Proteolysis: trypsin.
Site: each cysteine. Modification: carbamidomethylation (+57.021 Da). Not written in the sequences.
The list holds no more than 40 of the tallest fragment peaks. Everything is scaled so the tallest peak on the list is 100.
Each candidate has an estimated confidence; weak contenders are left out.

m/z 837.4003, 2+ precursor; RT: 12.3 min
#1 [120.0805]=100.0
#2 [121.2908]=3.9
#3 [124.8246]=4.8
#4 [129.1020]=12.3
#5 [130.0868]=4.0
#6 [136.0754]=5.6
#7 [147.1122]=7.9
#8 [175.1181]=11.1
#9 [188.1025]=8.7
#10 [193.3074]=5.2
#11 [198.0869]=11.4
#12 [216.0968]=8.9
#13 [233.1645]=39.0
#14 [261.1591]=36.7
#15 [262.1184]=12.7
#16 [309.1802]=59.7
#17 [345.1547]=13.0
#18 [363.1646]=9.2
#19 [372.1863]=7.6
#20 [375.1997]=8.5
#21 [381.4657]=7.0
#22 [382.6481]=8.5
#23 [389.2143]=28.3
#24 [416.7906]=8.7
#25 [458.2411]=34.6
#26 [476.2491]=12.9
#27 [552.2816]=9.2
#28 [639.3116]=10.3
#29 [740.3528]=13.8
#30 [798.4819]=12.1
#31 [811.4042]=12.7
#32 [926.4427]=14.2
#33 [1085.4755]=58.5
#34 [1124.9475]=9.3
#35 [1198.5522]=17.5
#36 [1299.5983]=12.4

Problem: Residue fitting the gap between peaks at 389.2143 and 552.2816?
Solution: The spacing comes out at 163.0673. That corresponds to tyrosine (Y), residue mass 163.0633.

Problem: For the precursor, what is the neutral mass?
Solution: Take the m/z, subtract 1.00728, multiply what remains by 2, and you get 1672.786 Da.

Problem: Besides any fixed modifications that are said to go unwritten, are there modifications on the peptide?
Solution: No, none.

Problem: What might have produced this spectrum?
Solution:
- IFNTICNATSYNQK - firm, 99%

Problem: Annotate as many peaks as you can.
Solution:
- y1+, 147.1122
- y3+, 389.2143
- y4+, 552.2816
- y5+, 639.3116
- y6+, 740.3528
- y7+, 811.4042
- y9+, 1085.4755
- y10+, 1198.5522
- y11+, 1299.5983
- b2+, 261.1591
- b3+, 375.1997
- b4+, 476.2491
- y1-H2O+, 129.1020
- y1-NH3+, 130.0868
- y3-NH3+, 372.1863
- b4-H2O+, 458.2411
- a2+, 233.1645
- int(NT-CO), 188.1025
- int(NT-H2O), 198.0869
- int(NT), 216.0968
- int(FN), 262.1184
- int(FNT-H2O), 345.1547
- int(FNT), 363.1646
- F immonium, 120.0805
- Y immonium, 136.0754

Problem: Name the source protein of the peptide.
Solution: 4-hydroxy-3-methylbut-2-enyl diphosphate reductase (ispH, P65185, Helicobacter pylori), residues 181 to 194.

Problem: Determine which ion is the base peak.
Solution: At m/z 120.0805 the ion is F immonium, which denotes the immonium ion of phenylalanine.

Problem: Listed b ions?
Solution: b2, b3 and b4.